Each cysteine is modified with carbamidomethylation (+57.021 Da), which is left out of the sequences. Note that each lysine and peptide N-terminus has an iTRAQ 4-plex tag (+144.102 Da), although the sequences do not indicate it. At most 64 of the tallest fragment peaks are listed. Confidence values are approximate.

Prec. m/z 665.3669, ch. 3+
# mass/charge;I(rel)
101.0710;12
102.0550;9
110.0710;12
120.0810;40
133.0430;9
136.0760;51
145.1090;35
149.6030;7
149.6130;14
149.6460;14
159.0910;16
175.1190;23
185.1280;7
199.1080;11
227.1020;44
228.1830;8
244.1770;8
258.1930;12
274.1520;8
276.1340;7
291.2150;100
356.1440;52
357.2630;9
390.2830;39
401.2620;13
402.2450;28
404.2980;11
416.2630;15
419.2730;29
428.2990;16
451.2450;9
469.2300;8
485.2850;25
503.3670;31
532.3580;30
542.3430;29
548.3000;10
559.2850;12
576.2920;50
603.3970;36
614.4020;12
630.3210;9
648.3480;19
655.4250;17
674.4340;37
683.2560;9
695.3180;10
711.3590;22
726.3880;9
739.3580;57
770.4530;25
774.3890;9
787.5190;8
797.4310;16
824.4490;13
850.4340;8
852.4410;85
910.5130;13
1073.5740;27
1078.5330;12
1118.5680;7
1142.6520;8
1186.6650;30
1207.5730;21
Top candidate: TGLCYLPEELAALQK
Est. probability: 99%
Modified residues: only the fixed ones
Precursor mass error: -0.5 ppm
Matched intensity: 59%
Backbone bonds with an ion: 11 of 14
From protein: Protein flightless-1 homolog (Flii, Q9JJ28)
Order taken from the database: T1-L3, P7-E8
Fragment assignments:
101.07  immonium Q
102.06  immonium E
133.04  immonium C(cam)
136.08  immonium Y
145.11  cleaved tag
185.13  LA internal
199.11  PE-CO internal
227.10  PE internal
291.22  y1
356.14  PEE internal
401.26  y2-H2O
402.25  y2-NH3
416.26  b3
419.27  y2
469.23  LPEE internal
532.36  y3
548.30  a4
576.29  b4
603.40  y4
674.43  y5
711.36  a5
739.36  b5
787.52  y6
824.45  a6
852.44  b6
1078.53  b8
1142.65  y9
1207.57  b9

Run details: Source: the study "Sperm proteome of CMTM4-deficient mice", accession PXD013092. The sample under study is from Mus musculus. The sample: material: sperm; itraq mix: Cmtm4 knockout and wild type. Peptides were produced with trypsin as the protease. MS used: Q Exactive.